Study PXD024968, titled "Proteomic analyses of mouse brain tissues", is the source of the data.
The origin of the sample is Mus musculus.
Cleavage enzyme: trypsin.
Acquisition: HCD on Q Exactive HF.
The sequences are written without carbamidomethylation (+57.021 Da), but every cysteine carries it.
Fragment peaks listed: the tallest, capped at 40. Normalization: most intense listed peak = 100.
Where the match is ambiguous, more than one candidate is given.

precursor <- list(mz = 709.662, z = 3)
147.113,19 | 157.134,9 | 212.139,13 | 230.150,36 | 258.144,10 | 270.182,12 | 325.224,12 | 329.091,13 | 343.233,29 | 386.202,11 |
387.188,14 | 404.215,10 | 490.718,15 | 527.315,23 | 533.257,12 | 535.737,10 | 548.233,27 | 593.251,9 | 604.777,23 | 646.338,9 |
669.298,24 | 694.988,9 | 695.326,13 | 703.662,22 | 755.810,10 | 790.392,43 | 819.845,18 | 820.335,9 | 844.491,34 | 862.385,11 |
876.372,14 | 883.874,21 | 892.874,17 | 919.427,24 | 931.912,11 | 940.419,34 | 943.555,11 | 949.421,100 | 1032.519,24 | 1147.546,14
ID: TKLEQQVDDLEGSLEQEK with a calcium ion in place of two protons (+37.947 Da) (unlocalised)
Chance of being right: 0.90
Alternatives: none
Peak assignments: 147.113 = y1; 404.215 = y3; 533.257 = y4; 646.338 = y5; 790.392 = y7; 919.427 = y8; 1032.519 = y9; 593.251 = y10++; 892.874 = y15++; 949.421 = y16++; 230.150 = b2; 343.233 = b3; 548.233 = b9++; 604.777 = b10++; 669.298 = b11++; 862.385 = b15++; 258.144 = y2-H2O; 386.202 = y3-H2O; 387.188 = y3-NH3; 755.810 = y13-NH3++; 819.845 = y14-NH3++; 883.874 = y15-H2O++; 940.419 = y16-H2O++; 212.139 = b2-H2O; 325.224 = b3-H2O; 703.662 = parent-H2O+++